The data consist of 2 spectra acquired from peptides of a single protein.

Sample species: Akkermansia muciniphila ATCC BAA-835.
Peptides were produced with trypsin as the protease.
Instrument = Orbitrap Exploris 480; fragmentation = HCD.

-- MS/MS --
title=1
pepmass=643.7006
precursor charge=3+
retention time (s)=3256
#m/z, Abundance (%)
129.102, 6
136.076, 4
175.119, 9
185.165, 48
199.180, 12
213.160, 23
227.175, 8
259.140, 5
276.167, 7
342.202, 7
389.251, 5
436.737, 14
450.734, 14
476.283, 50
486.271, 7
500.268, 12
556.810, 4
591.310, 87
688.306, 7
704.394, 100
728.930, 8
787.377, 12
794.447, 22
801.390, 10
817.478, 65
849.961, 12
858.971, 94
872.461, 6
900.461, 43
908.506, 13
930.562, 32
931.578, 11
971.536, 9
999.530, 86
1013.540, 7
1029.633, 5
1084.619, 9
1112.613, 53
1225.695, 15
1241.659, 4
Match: LVEMGRDVVILLDSLTR
Confidence: confident
Peak annotations:
  175.12 y1
  185.17 a2
  199.18 internal IL-28
  213.16 b2
  227.18 internal IL
  259.14 y2-17
  276.17 y2
  342.20 b3
  389.25 y3
  450.73 b8^2
  476.28 y4
  500.27 b9^2
  556.81 b10^2
  591.31 y5
  704.39 y6
  728.93 y13^2
  794.45 y14^2
  801.39 b7
  817.48 y7
  849.96 y15-18^2
  858.97 y15^2
  872.46 a8
  900.46 b8
  908.51 y16^2
  930.56 y8
  971.54 a9
  999.53 b9
  1029.63 y9
  1084.62 a10
  1112.61 b10
  1225.70 b11

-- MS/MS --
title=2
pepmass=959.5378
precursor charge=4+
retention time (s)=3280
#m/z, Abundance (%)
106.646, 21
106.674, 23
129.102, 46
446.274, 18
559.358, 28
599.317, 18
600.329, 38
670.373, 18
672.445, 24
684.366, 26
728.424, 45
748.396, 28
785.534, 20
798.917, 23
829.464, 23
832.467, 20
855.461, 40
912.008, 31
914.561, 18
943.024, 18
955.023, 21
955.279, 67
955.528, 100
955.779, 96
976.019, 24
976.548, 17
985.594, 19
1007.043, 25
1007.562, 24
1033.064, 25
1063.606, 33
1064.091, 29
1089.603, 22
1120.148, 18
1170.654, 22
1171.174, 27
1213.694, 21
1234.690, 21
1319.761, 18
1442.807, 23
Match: RQLAMKPGWEGLQTLLQNISKTQNNAELLLTGLR
Confidence: confident
Peak annotations:
  446.27 y4
  559.36 y5
  599.32 b10^2
  600.33 b5
  672.45 y6
  684.37 b12^2
  728.42 b6
  748.40 b13^2
  785.53 y7
  798.92 b14^2
  829.46 y15^2
  855.46 b15^2
  912.01 b16^2
  914.56 y8
  943.02 y17^2
  955.02 parent-18^4
  955.28 parent-17^4
  955.53 parent-17^4+i
  955.78 parent-17^4+2i
  976.02 b17^2
  985.59 y9
  1007.04 y18^2
  1033.06 b18^2
  1063.61 y19^2
  1089.60 b19^2
  1120.15 y20^2
  1170.65 y21^2
  1213.69 y11
  1234.69 y22^2
  1319.76 y24^2
  1442.81 y13

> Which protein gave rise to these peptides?
Transcription termination factor Rho (rho, B2UR37).

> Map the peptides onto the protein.
LVEMGRDVVILLDSLTR (310-326), RQLAMKPGWEGLQTLLQNISKTQNNAELLLTGLR (441-474).

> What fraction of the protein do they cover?
Coverage: 51 of 474 residues, 11%.